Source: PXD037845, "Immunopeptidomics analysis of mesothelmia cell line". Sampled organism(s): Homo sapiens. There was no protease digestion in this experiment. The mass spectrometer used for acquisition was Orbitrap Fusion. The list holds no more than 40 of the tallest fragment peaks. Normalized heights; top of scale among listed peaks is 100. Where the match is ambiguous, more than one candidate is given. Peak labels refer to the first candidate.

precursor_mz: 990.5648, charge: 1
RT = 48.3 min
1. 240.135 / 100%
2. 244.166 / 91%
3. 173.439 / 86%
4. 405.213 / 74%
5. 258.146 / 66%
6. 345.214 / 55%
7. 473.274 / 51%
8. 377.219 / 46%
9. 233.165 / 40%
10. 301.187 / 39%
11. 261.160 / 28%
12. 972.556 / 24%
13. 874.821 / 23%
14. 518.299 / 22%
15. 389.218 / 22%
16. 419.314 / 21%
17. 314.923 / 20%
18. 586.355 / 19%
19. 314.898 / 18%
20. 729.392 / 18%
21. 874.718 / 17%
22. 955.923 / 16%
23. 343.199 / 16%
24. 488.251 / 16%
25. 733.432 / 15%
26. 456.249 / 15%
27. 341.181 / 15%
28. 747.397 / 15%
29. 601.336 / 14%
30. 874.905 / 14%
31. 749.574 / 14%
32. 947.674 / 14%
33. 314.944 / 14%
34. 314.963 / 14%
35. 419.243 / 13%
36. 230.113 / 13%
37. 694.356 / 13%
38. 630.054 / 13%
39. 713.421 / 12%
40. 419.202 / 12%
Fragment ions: 244.166: y2, 345.214: y3, 473.274: y4, 586.355: y5, 733.432: y6, 258.146: b3, 405.213: b4, 518.299: b5, 747.397: b7, 456.249: y4-NH3, 729.392: b7-H2O, 377.219: a4, 972.556: precursor-H2O, 230.113: QT internal, 233.165: LF-CO internal, 261.160: LF internal, 343.199: LQT internal, 389.218: FLQ internal
Proposed peptide: GSLFLQTPK
P(correct): 0.99
Mods: none | Formula: C46H75N11O13 | Calculated mass: 989.5546 Da | Precursor error: +3.0 ppm | Share of listed intensity explained: 55% | Cleavages seen: 5 of 8 | Protein: L-lactate dehydrogenase B chain (LDHB, P07195) | Position in protein: 69-77 | Organism: Homo sapiens | Order taken from the database: G1-L3, P8-K9